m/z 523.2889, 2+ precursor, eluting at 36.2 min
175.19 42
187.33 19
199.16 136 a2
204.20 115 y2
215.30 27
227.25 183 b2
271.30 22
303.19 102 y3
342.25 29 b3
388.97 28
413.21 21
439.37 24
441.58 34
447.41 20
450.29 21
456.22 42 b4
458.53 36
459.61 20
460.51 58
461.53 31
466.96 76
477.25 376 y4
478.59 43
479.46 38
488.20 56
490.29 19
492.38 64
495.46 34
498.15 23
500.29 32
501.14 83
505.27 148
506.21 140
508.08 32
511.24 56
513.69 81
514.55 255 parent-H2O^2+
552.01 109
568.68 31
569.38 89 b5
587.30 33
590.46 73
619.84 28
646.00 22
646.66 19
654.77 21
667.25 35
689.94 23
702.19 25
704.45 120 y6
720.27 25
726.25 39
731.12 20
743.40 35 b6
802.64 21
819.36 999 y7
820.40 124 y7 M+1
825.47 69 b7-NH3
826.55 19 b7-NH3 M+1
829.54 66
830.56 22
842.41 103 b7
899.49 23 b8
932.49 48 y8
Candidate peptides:
- LLDNLC[+71.0371]VGK (prob. 0.90)
Elemental formula: C45H80N12O14S
Intensity explained: 60%
Cleavages seen: 8 of 8
Precursor neutral mass: 1044.563 Da

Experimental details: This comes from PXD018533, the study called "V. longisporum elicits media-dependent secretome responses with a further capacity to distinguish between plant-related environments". Species of origin: Verticillium longisporum. Experimental condition: strain: Vl43; material: culture supernatant (exoproteome); medium: simulated xylem medium; time: 4 days in test medium after 4 days pre-culture. Proteolysis: trypsin. Recorded with CID fragmentation (instrument: LTQ Orbitrap Velos). Fragment tolerance: 0.5 m/z.